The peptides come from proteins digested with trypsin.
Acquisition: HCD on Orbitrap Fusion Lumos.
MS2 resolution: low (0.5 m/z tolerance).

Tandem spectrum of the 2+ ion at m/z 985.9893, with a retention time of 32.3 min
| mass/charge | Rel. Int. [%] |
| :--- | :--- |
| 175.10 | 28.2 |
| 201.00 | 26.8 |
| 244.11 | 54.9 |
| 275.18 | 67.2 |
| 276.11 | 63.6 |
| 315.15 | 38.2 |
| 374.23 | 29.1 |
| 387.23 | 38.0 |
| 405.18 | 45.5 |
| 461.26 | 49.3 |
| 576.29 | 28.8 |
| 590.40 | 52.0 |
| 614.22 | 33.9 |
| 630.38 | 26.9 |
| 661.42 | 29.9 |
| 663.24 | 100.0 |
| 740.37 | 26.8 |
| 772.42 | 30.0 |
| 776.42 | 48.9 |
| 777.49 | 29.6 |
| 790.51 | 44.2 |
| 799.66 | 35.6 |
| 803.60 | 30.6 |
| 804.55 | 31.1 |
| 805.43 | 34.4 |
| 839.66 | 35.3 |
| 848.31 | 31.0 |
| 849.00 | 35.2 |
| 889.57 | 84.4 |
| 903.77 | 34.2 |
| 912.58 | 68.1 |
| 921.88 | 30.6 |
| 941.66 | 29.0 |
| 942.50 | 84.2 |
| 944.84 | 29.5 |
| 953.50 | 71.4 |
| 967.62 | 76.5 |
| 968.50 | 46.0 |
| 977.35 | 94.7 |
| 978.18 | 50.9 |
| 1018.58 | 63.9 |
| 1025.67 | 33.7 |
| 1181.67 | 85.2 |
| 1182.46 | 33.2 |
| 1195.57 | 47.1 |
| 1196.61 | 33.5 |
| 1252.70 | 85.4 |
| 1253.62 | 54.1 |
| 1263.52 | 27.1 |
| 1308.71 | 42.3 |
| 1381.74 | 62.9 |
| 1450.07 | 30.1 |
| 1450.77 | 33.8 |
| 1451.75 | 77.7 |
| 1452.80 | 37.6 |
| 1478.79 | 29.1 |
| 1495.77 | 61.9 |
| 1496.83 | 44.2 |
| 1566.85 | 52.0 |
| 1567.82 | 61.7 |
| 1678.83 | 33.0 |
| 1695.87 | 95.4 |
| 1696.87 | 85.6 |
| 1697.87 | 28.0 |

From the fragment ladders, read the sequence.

The precursor has m/z 985.9893 and charge 2+, which gives a neutral mass of 1969.964 Da.

y ladder from the C-terminus, baseline water + proton = 19.018:
y2 275.18: +256.16 = a gap consistent with K/Q + K/Q
y? 461.26: +186.08 = a mass that would fit W, or A + D, or E + G, or S + V
y? 576.29: +115.03 = D
y? 663.24: +86.95 = S
y? 776.42: +113.18 = L/I
y? 889.57: +113.15 = L/I
y? 1018.58: +129.01 = E
y? 1181.67: +163.09 = Y
y? 1252.70: +71.03 = A
y? 1381.74: +129.04 = E
y? 1495.77: +114.03 = N
y? 1566.85: +71.08 = A
y? 1695.87: +129.02 = E
Intact peptide (MH+) less the final y ion: 275.10 = a mass that would fit C(+57.02) + D, or F + K/Q, or K/Q + M(+15.99)

Reading from the N-terminal end, the b series starts at a proton (1.007):
b? 405.18: +404.17 = a stretch of undetermined residues
b? 590.40: +185.22 = a mass that would fit A + N, or G + K/Q
b? 790.51: +200.11 = a mass that would fit A + E, or L/I + S, or T + V
b? 953.50: +162.99 = Y
b? 1195.57: +242.07 = a mass that would fit E + L/I, or K/Q + N
b? 1308.71: +113.14 = L/I

From these steps alone: [275.10 Da]EANEAYELLSD[186.08 Da][256.16 Da]. Leu and Ile weigh the same, so both are written L.

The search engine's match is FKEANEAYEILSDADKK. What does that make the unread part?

FK weighs 275.163, for the gap of 275.10.
AD weighs 186.064, for the gap of 186.08.
KK weighs 256.190, for the gap of 256.16.
The peptide's calculated mass is 1969.963 Da.

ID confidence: confident
Assignments: y2+ at 275.18, y4+ at 461.26, y5+ at 576.29, y6+ at 663.24, y7+ at 776.42, y8+ at 889.57, y9+ at 1018.58, y10+ at 1181.67, y11+ at 1252.70, y12+ at 1381.74, y13+ at 1495.77, y14+ at 1566.85, y15+ at 1695.87, y16++ at 912.58, b3+ at 405.18, b5+ at 590.40, b7+ at 790.51, b8+ at 953.50, b10+ at 1195.57, b11+ at 1308.71, y13-NH3+ at 1478.79, b3-H2O+ at 387.23, b7-H2O+ at 772.42, b15-H2O+ or y15-NH3+ at 1678.83, parent-H2O++ at 977.35, y7+ isotope at 777.49, b10+ isotope at 1196.61, y11+ isotope at 1253.62, y13+ isotope at 1496.83, y14+ isotope at 1567.82